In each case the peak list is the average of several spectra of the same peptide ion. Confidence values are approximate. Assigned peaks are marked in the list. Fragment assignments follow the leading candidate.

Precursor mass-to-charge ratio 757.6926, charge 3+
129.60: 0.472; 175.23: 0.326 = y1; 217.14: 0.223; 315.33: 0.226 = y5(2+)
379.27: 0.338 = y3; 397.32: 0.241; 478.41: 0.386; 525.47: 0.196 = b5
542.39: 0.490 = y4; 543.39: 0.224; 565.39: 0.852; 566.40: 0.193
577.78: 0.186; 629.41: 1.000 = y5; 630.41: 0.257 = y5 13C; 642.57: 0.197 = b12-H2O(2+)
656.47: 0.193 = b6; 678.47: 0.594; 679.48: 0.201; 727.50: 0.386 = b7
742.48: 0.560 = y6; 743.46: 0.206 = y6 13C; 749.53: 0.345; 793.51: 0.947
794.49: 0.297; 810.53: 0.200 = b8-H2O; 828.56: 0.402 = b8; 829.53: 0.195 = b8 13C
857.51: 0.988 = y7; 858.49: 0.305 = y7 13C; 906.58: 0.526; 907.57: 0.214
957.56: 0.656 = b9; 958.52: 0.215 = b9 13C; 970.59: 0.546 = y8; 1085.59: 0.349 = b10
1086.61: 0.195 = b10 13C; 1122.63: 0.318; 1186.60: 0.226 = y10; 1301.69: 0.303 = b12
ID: KPGLEMATEQSELDLSYGM(ox)R
ID confidence: very high
Modified residues: oxidation on M19; Molecular formula: C95H155N25O35S2; Matched intensity: 59%

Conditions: Sample origin: Zea mays. Precursors were fragmented using HCD. MS2 resolution: low (0.5 m/z tolerance).